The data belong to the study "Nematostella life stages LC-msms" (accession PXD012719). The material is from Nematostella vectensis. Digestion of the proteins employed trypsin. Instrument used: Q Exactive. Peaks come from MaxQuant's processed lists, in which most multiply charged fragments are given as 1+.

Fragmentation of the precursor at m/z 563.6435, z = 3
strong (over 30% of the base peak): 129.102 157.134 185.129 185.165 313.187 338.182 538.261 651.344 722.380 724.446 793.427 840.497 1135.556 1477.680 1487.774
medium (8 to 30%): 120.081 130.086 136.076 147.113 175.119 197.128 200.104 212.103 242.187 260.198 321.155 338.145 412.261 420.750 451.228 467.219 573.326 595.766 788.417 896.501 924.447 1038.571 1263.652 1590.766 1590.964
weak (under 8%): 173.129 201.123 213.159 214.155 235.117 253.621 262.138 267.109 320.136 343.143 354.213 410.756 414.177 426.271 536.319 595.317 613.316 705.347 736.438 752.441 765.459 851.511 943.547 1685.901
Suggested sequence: LAQLKPNMAAIAEYR (0.99)
Modifications: none
Elemental formula: C75H125N21O21S
Precursor mass error: +0.4 ppm
Explained intensity: 60%
Backbone bonds with an ion: 13 of 14
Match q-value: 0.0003
Organism: Nematostella vectensis
Observed mass: 1687.909 Da
Residues whose order the peaks leave open: P6-N7
Fragment ions:
mz,ion
175.12,y1
338.18,y2
467.22,y3
538.26,y4
651.34,y5
722.38,y6
793.43,y7
924.45,y8
1135.56,y10
1263.65,y11
788.42,y14 2+
185.13,b2
313.19,b3
426.27,b4
765.46,b7
896.50,b8
1038.57,b10
321.16,y2-NH3
705.35,y6-NH3
1487.77,y13-NH3
157.13,a2
200.10,internal AQ
212.10,internal PN
242.19,internal LK
343.14,internal PNM
414.18,internal PNMA
136.08,immonium Y